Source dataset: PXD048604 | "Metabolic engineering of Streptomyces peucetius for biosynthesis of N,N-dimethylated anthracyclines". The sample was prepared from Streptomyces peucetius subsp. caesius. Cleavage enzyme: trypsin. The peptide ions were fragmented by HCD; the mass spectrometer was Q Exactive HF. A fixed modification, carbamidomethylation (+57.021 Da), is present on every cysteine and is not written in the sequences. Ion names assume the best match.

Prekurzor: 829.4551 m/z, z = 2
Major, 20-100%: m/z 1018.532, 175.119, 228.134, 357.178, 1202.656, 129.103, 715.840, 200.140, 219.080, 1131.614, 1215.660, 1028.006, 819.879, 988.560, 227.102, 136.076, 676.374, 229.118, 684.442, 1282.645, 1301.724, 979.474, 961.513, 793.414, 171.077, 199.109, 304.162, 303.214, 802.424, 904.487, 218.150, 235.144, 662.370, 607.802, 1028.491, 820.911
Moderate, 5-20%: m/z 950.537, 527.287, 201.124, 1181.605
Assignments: 175.119: y_1; 200.140: a_2; 201.124: internal-EV-28; 228.134: b_2; 229.118: internal-EV; 357.178: b_3; 527.287: b_5; 676.374: y_6; 904.487: y_8; 961.513: y_9; 1018.532: y_10; 1131.614: y_11; 1202.656: y_12; 1301.724: y_13
Ranked matches:
1. NLEVALGGLDKGSQTR [90%]
Mods: none; Molecular formula: C69H120N22O25; Mass error: +9.7 ppm; Matched intensity: 46%; Bond coverage: 9 of 15; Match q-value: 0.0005; Observed mass: 1656.896 Da